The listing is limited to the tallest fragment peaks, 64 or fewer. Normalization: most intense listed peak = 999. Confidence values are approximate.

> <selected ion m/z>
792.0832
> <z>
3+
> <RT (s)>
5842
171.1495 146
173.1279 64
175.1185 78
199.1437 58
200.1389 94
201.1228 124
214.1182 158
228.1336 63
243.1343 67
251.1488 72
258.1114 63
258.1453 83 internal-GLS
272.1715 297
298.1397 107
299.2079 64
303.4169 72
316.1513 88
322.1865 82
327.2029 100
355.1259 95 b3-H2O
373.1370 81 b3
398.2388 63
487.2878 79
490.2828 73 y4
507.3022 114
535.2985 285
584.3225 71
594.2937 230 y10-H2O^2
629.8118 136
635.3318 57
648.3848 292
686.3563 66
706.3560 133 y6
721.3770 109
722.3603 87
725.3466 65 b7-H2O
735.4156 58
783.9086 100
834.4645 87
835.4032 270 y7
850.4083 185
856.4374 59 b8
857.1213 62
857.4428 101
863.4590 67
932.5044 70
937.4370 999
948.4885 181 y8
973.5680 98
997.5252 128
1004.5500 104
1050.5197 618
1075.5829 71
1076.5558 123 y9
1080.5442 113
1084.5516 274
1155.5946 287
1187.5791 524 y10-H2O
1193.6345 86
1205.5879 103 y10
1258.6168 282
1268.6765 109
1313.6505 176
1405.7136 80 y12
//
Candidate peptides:
1. EDQLGLSLLSLEQLESEETLK (prob. 90%)
PTMs: none
Molecular formula: C102H172N24O40
Calculated monoisotopic mass: 2373.2163 Da
Bonds covered: 9 of 20
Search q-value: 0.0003
Species: Homo sapiens
Measured neutral mass: 2373.228 Da
Residues whose order the peaks leave open: E1-Q3, L4-L8, S10-L11, S16-E17, E18-K21

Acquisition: The analysed material came from Homo sapiens. Sample conditions: material: anti-Flag immunoprecipitate from whole-cell lysate; extract: Flag affinity pull-down, SDS-PAGE gel bands. The peptides come from proteins digested with trypsin. Which instrument and fragmentation? Q Exactive HF and HCD.